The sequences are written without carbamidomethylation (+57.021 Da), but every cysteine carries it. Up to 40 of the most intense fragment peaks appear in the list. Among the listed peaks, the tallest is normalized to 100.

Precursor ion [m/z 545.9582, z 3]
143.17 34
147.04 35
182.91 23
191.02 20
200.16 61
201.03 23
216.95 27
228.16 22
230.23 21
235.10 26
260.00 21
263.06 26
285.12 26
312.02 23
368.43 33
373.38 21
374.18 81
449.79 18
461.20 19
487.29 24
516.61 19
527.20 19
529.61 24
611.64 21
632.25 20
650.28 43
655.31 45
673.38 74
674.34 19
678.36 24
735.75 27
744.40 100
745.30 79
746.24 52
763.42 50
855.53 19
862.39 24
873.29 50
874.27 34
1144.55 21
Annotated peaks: 147.04 -> y1 +K, 374.18 -> y3 +NI, 487.29 -> y4 +I, 673.38 -> y6 +EG, 744.40 -> y7 +A, 873.29 -> y8 +E, 1144.55 -> y11 +GTI, 263.06 -> b2 +FD, 650.28 -> b6, 763.42 -> b7 +I, 527.20 -> y5-NH3, 655.31 -> y6-H2O, 678.36 -> y13-H2O²⁺, 235.10 -> a2, 632.25 -> b6-H2O or b12²⁺, 674.34 -> y6+i, 874.27 -> y8+i
ID: FDTKGTIEAEGINIK
How sure: 99%
Modified residues: none | Chemical formula: C72H118N18O25 | Precursor mass error: +0.7 ppm | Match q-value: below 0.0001 | Protein: Copper amine oxidase domain protein (HMPREF0389_01225, D6GSY8) | Organism: Filifactor alocis

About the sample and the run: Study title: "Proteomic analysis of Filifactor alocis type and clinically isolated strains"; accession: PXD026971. The sample analysed here came from Filifactor alocis. Experimental condition: material: cells; medium: fastidious anaerobe agar; time: 3 days; extract: tryptic digest (PreOmics iST). The enzyme used for digestion was trypsin. The spectra come from Orbitrap Fusion, and fragmentation was by HCD. Fragment tolerance: 0.5 m/z.